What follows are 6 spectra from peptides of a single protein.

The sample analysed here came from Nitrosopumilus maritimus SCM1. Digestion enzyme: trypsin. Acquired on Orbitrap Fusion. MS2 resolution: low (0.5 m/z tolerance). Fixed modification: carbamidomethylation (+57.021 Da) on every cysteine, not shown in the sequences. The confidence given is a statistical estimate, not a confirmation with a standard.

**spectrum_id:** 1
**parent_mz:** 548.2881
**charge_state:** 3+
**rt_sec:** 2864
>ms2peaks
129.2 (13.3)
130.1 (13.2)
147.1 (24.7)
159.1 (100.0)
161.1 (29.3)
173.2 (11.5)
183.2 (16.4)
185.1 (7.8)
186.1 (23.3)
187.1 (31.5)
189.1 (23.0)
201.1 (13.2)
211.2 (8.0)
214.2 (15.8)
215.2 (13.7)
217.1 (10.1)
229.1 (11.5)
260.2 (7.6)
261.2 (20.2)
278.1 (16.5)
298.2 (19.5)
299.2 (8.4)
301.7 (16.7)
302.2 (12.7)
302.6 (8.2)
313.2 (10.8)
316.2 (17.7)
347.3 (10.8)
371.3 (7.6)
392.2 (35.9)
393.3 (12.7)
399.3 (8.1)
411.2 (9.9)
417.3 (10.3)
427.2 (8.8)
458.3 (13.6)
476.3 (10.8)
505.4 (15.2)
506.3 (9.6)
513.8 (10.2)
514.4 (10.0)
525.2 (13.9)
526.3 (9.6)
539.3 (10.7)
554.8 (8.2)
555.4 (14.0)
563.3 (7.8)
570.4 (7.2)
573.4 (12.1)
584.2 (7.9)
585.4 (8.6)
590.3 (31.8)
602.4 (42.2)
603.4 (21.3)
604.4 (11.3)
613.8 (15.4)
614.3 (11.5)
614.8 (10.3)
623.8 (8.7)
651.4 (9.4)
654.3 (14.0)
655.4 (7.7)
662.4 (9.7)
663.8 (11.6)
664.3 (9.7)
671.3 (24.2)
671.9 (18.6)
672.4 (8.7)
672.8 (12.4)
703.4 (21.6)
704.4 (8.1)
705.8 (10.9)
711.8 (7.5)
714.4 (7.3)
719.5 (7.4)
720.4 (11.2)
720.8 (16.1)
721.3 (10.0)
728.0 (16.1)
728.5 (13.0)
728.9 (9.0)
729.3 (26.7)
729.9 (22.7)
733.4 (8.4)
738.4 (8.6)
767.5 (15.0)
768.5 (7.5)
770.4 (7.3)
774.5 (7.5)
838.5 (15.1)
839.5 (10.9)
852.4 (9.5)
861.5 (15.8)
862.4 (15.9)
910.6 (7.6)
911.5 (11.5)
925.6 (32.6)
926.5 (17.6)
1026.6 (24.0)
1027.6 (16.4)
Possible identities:
1. GMIDSLTSALEHIQK (prob. 0.99)
Interpreted peaks: 925.6 is y8, 161.1 is a2, 147.1 is y1, 671.3 is y12++, 1026.6 is y9, 189.1 is b2, 926.5 is y8 iso1, 1027.6 is y9 iso1, 728.0 is y13++, 613.8 is y11++, 838.5 is y7, 767.5 is y6, 654.3 is y5, 302.2 is b3, 417.3 is b4, 513.8 is y9++, 655.4 is y5 iso1, 371.3 is y3-NH3, 768.5 is y6 iso1, 570.4 is y10++

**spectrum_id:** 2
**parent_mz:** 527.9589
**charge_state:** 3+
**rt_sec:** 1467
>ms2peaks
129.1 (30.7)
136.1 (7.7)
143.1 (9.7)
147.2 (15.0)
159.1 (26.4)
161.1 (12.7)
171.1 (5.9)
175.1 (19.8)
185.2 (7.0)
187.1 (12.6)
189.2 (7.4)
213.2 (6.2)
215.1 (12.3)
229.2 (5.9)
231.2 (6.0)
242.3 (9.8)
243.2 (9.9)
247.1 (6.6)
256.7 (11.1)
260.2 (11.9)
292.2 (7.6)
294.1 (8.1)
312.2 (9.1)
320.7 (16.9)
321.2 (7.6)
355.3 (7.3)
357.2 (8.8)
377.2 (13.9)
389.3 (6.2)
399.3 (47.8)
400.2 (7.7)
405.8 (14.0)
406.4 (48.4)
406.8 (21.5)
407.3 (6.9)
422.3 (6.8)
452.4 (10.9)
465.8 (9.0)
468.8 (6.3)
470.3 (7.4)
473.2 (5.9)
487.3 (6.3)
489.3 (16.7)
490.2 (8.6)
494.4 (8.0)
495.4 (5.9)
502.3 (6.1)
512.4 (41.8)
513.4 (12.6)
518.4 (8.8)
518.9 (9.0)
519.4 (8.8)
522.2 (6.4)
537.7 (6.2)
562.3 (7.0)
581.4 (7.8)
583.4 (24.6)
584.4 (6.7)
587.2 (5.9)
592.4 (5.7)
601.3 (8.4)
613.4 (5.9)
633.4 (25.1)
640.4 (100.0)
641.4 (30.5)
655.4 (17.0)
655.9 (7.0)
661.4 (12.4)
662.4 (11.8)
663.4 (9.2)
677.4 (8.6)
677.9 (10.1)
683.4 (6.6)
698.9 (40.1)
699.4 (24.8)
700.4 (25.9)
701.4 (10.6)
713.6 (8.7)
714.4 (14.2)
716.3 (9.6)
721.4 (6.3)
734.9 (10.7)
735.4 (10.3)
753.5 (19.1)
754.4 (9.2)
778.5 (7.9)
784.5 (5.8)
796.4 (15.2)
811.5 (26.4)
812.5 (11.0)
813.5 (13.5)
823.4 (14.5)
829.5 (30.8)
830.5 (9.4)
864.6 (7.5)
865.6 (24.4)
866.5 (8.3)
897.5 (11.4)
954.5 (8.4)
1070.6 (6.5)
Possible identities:
1. IDKIETEIGALSHR (prob. 0.99)
Interpreted peaks: 640.4 is y6, 406.4 is b7-H2O++, 399.3 is y3, 512.4 is y4, 829.5 is b7, 641.4 is y6 iso1, 700.4 is b6, 583.4 is y5, 175.1 is y1, 753.5 is y7, 320.7 is y6++, 377.2 is y7++, 513.4 is y4 iso1, 256.7 is y4++, 452.4 is b4-H2O, 734.9 is y13++, 701.4 is b6 iso1, 830.5 is b7 iso1, 754.4 is y7 iso1, 312.2 is y2, 357.2 is b3, 677.4 is y12++, 494.4 is y4-H2O, 581.4 is b5-H2O, 400.2 is y3 iso1, 292.2 is y5++, 470.3 is b4, 584.4 is y5 iso1, 683.4 is b6-NH3, 1070.6 is b10, 613.4 is y11++, 229.2 is b2, 592.4 is b11++

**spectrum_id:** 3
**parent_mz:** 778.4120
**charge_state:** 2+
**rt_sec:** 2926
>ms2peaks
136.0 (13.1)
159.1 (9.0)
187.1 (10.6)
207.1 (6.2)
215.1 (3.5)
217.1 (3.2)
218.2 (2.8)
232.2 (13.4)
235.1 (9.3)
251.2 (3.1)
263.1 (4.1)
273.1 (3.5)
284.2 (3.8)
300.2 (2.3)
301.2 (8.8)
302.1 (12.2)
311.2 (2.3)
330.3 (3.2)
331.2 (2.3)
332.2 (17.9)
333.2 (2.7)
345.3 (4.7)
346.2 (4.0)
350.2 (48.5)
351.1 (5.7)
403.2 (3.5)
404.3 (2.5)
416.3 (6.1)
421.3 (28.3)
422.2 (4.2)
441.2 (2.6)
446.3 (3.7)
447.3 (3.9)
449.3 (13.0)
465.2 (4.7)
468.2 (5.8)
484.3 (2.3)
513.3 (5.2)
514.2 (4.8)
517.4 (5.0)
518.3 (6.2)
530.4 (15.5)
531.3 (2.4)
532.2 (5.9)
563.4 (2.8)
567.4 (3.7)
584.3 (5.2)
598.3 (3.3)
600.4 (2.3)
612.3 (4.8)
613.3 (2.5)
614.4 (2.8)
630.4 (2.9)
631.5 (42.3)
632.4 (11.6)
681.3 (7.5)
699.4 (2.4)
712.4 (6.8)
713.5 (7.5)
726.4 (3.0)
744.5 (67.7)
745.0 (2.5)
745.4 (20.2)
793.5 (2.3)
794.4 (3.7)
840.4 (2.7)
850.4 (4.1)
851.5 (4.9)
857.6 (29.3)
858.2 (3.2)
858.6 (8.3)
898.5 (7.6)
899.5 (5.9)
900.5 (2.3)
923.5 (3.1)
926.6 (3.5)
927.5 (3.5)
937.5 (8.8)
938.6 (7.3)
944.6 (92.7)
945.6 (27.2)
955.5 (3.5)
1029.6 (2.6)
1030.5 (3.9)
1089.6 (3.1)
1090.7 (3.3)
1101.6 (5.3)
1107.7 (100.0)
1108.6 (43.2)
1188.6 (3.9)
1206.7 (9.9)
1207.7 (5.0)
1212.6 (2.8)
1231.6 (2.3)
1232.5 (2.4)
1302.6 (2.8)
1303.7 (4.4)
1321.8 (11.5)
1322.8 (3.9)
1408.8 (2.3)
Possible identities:
1. FSDVYSILTNAIGR (prob. 0.99)
Interpreted peaks: 1107.7 is y10, 944.6 is y9, 744.5 is y7, 350.2 is b3, 1108.6 is y10 iso1, 631.5 is y6, 857.6 is y8, 421.3 is a4, 945.6 is y9 iso1, 332.2 is b3-H2O, 530.4 is y5, 232.2 is y2, 136.0 is immonium Y, 449.3 is b4, 632.4 is y6 iso1, 1321.8 is y12, 1206.7 is y11, 235.1 is b2, 681.3 is b6-H2O, 207.1 is a2, 416.3 is y4, 351.1 is b3 iso1, 584.3 is a5, 513.3 is y5-NH3, 1207.7 is y11 iso1, 612.3 is b5, 345.3 is y3, 1303.7 is y12-H2O, 1322.8 is y12 iso1, 794.4 is b7-H2O, 927.5 is y9-NH3, 926.6 is y9-H2O, 1090.7 is y10-NH3, 217.1 is b2-H2O, 1089.6 is y10-H2O, 726.4 is y7-H2O, 614.4 is y6-NH3, 531.3 is y5 iso1, 699.4 is b6, 1408.8 is y13

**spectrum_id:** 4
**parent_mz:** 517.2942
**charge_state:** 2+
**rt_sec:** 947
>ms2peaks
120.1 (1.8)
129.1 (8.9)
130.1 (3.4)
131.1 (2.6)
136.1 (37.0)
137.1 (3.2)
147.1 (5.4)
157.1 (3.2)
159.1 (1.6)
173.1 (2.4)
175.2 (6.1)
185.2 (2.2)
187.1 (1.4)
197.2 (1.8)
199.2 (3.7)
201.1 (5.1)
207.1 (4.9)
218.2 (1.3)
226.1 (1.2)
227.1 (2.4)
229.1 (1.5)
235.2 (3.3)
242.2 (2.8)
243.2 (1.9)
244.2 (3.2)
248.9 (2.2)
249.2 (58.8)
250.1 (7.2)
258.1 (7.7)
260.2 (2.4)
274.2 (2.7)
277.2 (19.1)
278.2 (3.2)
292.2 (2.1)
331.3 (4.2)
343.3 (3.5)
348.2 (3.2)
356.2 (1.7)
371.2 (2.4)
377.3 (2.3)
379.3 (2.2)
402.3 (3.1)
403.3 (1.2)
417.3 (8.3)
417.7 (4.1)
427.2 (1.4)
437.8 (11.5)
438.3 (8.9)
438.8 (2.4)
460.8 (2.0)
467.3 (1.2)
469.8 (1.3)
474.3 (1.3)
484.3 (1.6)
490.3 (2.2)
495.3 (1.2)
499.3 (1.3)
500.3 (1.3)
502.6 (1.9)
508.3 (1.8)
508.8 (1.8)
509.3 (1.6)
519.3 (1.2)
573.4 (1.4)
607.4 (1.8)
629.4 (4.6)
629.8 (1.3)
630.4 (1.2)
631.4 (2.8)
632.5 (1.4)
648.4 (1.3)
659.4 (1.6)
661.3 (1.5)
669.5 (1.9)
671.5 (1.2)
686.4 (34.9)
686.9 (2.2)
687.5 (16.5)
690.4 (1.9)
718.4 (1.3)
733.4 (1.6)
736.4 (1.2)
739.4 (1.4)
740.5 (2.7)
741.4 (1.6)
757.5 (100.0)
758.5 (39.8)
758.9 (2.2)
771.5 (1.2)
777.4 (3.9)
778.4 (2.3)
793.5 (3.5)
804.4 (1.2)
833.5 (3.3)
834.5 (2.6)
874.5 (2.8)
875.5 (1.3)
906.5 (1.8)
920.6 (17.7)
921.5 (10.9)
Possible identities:
1. LYAGLNQVR (prob. 0.99)
Interpreted peaks: 757.5 is y7, 249.2 is a2, 758.5 is y7 iso1, 136.1 is immonium Y, 686.4 is y6, 277.2 is b2, 920.6 is y8, 921.5 is y8 iso1, 175.2 is y1, 629.4 is y5, 348.2 is b3, 157.1 is y1-H2O, 402.3 is y3, 274.2 is y2, 740.5 is y7-NH3, 377.3 is a4, 379.3 is y7++, 490.3 is a5, 741.4 is y7-NH3 iso1

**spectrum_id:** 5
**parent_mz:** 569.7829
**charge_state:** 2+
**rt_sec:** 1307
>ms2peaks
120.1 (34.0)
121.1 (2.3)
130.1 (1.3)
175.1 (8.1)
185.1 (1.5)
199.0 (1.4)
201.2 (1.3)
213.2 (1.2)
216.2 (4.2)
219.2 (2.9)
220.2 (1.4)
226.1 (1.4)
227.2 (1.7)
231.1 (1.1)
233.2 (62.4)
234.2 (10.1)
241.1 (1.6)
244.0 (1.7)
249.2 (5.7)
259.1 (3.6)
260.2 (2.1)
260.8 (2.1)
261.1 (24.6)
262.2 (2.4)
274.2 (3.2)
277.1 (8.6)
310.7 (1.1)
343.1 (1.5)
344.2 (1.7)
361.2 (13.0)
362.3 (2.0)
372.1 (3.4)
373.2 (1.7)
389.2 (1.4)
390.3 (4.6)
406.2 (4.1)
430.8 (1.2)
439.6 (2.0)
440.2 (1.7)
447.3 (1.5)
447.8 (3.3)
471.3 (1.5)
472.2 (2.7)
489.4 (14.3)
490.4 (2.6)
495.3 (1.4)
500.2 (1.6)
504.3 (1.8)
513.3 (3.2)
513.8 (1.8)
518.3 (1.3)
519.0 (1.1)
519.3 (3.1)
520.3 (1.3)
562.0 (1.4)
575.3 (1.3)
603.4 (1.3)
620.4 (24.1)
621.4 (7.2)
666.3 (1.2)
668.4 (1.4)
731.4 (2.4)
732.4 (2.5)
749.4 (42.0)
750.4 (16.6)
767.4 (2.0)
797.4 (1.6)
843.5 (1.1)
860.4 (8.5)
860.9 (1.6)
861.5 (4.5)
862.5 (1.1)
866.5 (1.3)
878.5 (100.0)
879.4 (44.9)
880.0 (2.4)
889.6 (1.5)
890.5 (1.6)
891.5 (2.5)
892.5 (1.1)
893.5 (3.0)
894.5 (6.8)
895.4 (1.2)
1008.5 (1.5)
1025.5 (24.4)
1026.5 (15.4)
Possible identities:
1. LFEEMQSVR (prob. 0.99)
Interpreted peaks: 878.5 is y7, 233.2 is a2, 879.4 is y7 iso1, 749.4 is y6, 120.1 is immonium F, 261.1 is b2, 1025.5 is y8, 620.4 is y5, 750.4 is y6 iso1, 1026.5 is y8 iso1, 489.4 is y4, 361.2 is y3, 860.4 is y7-H2O, 175.1 is y1, 621.4 is y5 iso1, 390.3 is b3, 372.1 is b3-H2O, 274.2 is y2, 513.3 is y8++, 519.3 is b4, 472.2 is y4-NH3, 490.4 is y4 iso1, 732.4 is y6-NH3, 731.4 is y6-H2O, 520.3 is b4 iso1

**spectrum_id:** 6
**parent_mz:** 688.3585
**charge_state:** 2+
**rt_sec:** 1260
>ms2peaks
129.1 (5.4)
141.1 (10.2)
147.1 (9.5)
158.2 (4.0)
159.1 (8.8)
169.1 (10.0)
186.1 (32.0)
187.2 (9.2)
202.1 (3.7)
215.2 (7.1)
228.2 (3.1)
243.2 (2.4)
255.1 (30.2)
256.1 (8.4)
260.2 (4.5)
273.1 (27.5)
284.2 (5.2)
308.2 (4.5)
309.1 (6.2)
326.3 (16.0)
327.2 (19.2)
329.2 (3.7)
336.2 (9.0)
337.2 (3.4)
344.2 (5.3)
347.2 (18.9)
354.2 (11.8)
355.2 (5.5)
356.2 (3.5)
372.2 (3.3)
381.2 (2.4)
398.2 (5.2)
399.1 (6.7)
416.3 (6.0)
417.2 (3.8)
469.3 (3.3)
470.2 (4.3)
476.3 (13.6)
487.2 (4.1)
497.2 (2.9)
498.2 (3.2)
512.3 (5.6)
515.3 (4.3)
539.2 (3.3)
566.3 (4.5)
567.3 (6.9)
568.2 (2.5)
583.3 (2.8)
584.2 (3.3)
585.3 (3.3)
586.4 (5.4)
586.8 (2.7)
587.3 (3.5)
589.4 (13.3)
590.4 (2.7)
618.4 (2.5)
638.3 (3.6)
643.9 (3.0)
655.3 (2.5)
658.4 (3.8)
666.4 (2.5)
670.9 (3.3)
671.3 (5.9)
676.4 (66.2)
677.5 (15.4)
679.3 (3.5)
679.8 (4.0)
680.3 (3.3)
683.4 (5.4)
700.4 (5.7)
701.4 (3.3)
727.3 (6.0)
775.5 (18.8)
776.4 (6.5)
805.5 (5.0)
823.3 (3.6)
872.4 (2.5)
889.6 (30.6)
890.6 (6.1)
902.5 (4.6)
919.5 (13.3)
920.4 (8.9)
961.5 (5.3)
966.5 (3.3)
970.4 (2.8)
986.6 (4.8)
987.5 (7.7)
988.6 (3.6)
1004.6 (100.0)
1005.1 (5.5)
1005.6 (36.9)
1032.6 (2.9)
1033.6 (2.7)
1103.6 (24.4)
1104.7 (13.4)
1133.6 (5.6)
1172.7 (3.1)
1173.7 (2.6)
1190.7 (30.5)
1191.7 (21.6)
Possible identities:
1. ANSVDNVSLESIK (prob. 0.99)
Interpreted peaks: 1004.6 is y9, 676.4 is y6, 186.1 is b2, 889.6 is y8, 1190.7 is y11, 255.1 is b3-H2O, 273.1 is b3, 1103.6 is y10, 1191.7 is y11 iso1, 347.2 is y3, 775.5 is y7, 677.5 is y6 iso1, 476.3 is y4, 1104.7 is y10 iso1, 589.4 is y5, 354.2 is b4-H2O, 169.1 is b2-NH3, 147.1 is y1, 987.5 is y9-NH3, 776.4 is y7 iso1, 890.6 is y8 iso1, 700.4 is b7, 683.4 is b7-NH3, 129.1 is y1-H2O, 344.2 is a4, 986.6 is y9-H2O, 260.2 is y2, 470.2 is b5-NH3, 487.2 is b5, 158.2 is a2, 658.4 is y6-H2O, 988.6 is y9-NH3 iso1, 469.3 is b5-H2O, 584.2 is b6-NH3, 701.4 is b7 iso1, 372.2 is b4, 1172.7 is y11-H2O, 583.3 is b6-H2O, 590.4 is y5 iso1, 1173.7 is y11-H2O iso1, 243.2 is y2-NH3

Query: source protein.
Chemotaxis protein (Nmar_0445, A9A5E2).

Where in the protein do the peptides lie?
GMIDSLTSALEHIQK (68-82), LYAGLNQVR (97-105), ANSVDNVSLESIK (275-287), IDKIETEIGALSHR (293-306), LFEEMQSVR (366-374), FSDVYSILTNAIGR (465-478).

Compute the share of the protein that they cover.
74/509 residues (15%).